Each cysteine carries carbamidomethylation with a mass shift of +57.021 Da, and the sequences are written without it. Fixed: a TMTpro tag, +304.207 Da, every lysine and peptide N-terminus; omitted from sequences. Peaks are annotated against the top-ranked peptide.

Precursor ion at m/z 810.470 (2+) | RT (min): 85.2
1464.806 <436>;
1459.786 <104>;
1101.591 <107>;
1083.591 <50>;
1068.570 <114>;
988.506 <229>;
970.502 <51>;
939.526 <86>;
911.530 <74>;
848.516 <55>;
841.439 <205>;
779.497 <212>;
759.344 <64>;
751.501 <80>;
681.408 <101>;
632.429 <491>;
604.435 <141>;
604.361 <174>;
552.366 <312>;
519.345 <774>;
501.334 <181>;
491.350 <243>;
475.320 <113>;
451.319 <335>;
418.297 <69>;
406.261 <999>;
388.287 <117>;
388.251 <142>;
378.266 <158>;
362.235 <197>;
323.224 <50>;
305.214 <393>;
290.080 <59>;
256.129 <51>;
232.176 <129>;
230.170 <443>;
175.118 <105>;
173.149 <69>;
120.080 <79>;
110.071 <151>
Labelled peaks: imm. F (120.08), CE internal (290.08), tag ion (305.21), a1 (378.27), b1 (406.26), y1 (451.32), a2 (491.35), b2-H2O (501.33), b2 (519.35), y2 (552.37), a3 (604.44), b3 (632.43), y3 (681.41), a4 (751.50), b4 (779.50), y4 (841.44), a5 (911.53), b5 (939.53), y5-H2O (970.50), y5 (988.51), b6 (1068.57), y6 (1101.59)
Top candidate: TIIFCETK - confident
Theoretical neutral mass: 1618.9250 Da | Matched intensity: 68% | Backbone bonds with an ion: 7 of 7 | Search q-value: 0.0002 | Protein: Nucleolar RNA helicase 2 (Ddx21, Q9JIK5) | Species: Mus musculus | Stretches of unproven order: none

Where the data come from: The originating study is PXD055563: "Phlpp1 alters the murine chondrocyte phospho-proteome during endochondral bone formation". Biological source: Mus musculus. Conditions of this sample: material: chondrocytes; extract: total protein (unenriched); fraction: 02. Digestion of the proteins employed trypsin. Tandem mass spectra were obtained on Orbitrap Fusion Lumos.